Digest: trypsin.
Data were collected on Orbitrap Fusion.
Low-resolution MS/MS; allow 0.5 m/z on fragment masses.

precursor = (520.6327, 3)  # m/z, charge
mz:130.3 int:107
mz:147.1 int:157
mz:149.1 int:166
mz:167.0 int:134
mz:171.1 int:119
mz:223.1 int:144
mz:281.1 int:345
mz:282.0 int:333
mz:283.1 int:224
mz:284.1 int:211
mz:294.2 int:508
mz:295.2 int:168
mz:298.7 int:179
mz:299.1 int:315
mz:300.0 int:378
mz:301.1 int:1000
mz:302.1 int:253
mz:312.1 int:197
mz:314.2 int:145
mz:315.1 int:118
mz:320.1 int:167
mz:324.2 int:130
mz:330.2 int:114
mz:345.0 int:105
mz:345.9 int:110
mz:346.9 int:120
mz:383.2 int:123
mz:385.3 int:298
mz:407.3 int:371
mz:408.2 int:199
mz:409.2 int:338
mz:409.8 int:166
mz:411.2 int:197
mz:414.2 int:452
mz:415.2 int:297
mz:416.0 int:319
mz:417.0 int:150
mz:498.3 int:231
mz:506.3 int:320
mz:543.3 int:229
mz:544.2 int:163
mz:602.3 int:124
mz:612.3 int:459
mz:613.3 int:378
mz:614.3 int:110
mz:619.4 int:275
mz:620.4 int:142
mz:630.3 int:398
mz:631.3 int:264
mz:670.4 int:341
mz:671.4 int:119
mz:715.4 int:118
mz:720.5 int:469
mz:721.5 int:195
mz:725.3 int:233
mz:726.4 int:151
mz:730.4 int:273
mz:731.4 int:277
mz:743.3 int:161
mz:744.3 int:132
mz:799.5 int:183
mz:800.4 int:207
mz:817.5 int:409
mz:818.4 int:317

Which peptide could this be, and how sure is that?
  YHIESLPTLVLFK, 0.99

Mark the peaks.
y1 at 147.1; y2 at 294.2; b2 at 301.1; y3 at 407.3; y7²⁺ at 409.2; b3 at 414.2; y4 at 506.3; b4 at 543.3; a5 or y5-NH3 at 602.3; b5-H2O at 612.3; y5 at 619.4; y5 13C at 620.4; b5 at 630.3; y6 at 720.5; y6 13C at 721.5; b6-H2O at 725.3; b6 at 743.3; y7 at 817.5

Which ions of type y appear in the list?
y1, y2, y3, y4, y5, y6 and y7.

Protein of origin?
Thioredoxin (Tery_3437, Q10YZ4), residues 68 to 80.

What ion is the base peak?
The ion b2 accounts for m/z 301.1: the first 2 residues (YH), charge 1+.

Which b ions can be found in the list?
b2, b3, b4, b5 and b6.